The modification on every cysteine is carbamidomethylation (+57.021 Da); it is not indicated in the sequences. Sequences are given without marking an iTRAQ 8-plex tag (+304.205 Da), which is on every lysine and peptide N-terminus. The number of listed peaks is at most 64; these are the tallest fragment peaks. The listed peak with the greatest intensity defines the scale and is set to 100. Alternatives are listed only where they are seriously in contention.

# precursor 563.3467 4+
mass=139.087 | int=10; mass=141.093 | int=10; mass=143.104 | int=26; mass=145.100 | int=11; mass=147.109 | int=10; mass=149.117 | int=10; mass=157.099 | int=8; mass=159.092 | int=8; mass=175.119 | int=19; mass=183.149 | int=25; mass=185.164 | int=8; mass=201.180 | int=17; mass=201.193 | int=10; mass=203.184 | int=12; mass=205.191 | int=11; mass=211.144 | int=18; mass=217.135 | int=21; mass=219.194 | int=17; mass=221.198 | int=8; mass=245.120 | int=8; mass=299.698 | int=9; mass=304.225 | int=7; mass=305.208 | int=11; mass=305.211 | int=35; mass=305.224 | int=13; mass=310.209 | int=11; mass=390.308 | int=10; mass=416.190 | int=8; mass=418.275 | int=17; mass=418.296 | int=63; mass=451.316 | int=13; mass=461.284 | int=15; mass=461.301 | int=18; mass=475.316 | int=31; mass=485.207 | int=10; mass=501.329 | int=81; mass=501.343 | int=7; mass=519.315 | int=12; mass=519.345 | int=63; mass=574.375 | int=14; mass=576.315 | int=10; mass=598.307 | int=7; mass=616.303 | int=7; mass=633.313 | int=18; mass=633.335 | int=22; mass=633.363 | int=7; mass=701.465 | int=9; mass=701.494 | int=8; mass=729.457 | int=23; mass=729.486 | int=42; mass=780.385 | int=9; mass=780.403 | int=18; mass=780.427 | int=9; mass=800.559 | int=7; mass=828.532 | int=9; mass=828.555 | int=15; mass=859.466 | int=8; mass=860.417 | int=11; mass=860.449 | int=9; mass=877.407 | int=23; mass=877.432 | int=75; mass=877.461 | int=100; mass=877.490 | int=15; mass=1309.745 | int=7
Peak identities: 175.119 -> y1 +R | 576.315 -> y5 | 633.335 -> y6 +G | 780.403 -> y7 +F | 877.461 -> y8 +P | 1309.745 -> y9 +K | 418.296 -> b1 +L | 519.345 -> b2 +T | 729.486 -> b4 +PL | 828.555 -> b5 +V | 245.120 -> y2-NH3 | 616.303 -> y6-NH3 | 860.417 -> y8-NH3 | 501.329 -> b2-H2O | 390.308 -> a1 | 701.494 -> a4 | 800.559 -> a5 | 183.149 -> internal-PL-CO | 211.144 -> internal-PL
Sequence: LTPLVLKPFGNSISR (confidence 99%)
Elemental formula: C90[13C]14H176N26[15N]2O26
Calculated mass: 2249.3721 Da
Matched intensity: 45%
From protein: Delta(14)-sterol reductase LBR (MYORG, A0ABI7WKN1)
Location: 180-194
Taxon: Felis catus

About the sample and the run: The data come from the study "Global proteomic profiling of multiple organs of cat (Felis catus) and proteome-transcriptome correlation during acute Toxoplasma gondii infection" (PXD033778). The sample was taken from Felis catus. Experimental condition: time: 7 days post-infection. Proteins were cut into peptides with trypsin. MS used: TripleTOF 5600.